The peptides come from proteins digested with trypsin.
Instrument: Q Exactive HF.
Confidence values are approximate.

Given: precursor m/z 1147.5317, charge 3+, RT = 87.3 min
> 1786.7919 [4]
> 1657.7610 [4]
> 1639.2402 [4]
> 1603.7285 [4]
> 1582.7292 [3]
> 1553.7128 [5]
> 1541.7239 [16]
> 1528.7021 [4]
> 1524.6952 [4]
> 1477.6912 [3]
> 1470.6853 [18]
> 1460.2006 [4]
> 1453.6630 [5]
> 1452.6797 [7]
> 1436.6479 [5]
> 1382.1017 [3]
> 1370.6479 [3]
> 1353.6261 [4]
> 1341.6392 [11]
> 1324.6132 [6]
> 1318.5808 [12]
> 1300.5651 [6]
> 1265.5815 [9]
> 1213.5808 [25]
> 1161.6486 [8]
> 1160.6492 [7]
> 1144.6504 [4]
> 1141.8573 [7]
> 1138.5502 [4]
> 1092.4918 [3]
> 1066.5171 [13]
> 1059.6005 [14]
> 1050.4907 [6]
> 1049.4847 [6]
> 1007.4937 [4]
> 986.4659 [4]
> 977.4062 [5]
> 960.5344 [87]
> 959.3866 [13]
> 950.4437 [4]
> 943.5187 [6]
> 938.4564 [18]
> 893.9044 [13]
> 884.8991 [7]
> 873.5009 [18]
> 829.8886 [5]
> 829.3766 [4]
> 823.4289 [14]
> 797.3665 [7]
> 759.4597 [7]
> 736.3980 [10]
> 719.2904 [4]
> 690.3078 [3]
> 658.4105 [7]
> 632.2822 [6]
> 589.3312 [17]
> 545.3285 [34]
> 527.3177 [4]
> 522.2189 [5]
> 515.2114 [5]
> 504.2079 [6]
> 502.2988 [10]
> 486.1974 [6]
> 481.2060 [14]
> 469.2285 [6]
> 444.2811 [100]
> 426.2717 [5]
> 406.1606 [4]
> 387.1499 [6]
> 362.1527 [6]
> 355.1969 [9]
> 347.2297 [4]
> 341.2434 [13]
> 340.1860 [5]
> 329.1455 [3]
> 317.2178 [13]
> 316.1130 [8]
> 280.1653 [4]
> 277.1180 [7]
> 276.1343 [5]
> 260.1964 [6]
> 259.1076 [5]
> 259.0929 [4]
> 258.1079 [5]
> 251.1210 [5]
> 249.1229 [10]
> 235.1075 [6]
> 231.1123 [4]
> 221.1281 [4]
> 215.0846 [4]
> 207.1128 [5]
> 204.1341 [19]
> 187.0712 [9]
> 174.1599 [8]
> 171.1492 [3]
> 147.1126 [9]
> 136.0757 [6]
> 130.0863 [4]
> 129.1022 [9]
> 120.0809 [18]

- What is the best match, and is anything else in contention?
  EFGSTPEKPEDTPLEELAEQFQDSFSGQLGK
Confidence: probable
Lower-ranked matches: -

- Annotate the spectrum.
  120.0809 imm(F), 129.1022 y1-H2O, 130.0863 y1-NH3, 147.1126 y1, 204.1341 y2, 249.1229 a2, 259.1076 b2-H2O, 277.1180 b2, 317.2178 y3, 329.1455 internal AEQ, 340.1860 internal PLE, 355.1969 internal PEK, 469.2285 internal PLEE, 502.2988 y5, 504.2079 b5-H2O, 522.2189 b5, 589.3312 y6, 736.3980 y7, 823.4289 y8, 829.3766 b15 2+, 884.8991 b16-H2O 2+, 893.9044 b16 2+, 938.4564 y9, 950.4437 b17 2+, 1049.4847 y10-NH3, 1050.4907 b19 2+, 1066.5171 y10, 1141.8573 parent-NH3 3+, 1213.5808 y11, 1300.5651 b12-H2O, 1318.5808 b12, 1324.6132 y12-NH3, 1341.6392 y12, 1452.6797 y13-H2O, 1453.6630 y13-NH3, 1460.2006 y26 2+, 1470.6853 y13, 1524.6952 y14-NH3, 1528.7021 b14, 1541.7239 y14, 1582.7292 y29 2+, 1639.2402 b30-NH3 2+, 1657.7610 b15, 1786.7919 b16

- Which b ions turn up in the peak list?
  b2, b5, b12, b14, b15, b16, b17 and b19.

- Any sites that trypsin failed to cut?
  Zero.

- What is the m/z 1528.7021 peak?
  m/z 1528.7021 corresponds to b14, i.e. the first 14 residues (EFGSTPEKPEDTPL), charge 1+.

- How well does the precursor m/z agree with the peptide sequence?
  The calculated m/z comes out at 1147.5387, for an error of -6.1 ppm.